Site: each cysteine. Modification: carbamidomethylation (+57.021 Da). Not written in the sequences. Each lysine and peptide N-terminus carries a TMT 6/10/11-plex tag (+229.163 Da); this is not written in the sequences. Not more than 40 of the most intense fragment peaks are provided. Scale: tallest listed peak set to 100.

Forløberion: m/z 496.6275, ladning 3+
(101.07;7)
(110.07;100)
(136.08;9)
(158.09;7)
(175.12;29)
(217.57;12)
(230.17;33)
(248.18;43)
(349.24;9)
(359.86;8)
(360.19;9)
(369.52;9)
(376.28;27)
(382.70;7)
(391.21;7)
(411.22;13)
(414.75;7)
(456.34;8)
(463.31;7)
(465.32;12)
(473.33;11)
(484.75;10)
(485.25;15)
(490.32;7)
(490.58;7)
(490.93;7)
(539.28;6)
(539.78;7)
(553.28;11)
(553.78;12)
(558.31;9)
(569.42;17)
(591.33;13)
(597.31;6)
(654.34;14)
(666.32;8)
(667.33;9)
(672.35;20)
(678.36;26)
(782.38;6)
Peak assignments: 175.12 is y(1), 597.31 is y(5), 654.34 is y(6), 782.38 is y(7), 456.34 is b(2), 569.42 is b(3), 158.09 is y(1)-NH3, 382.70 is y(7)-H2O++, 101.07 is imm(Q), 110.07 is imm(H), 230.17 is tag ion
Putative IDs:
- LLIHQGPSHTR: 99%
PTMs: only the fixed ones
Elemental formula: C63[13C]4H111N20[15N]O17
Precursor error: +2.4 ppm
Backbone bonds with an ion: 6 of 10
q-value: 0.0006
Protein: Ankyrin repeat and sterile alpha motif domain containing 1A (Anks1a, A0A8I6AJG9)
Position in protein: 128-138
Precursor neutral mass: 1486.861 Da
Residues the ladder does not order: L1-L2, P7-T10
Another precursor seems to contribute: DVNNHSMTAIR, charge 3, m/z 496.26; its peaks: 558.31 is b(3), 591.33 is y(5), 672.35 is b(4), 678.36 is y(6)

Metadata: The sample material stems from Rattus norvegicus. The sample: material: adenohypophysis; multiplexed conditions: negative control and GnRH (gonadorelin) treated. Protease for the digest: trypsin. The spectra come from Q Exactive HF, and fragmentation was by HCD.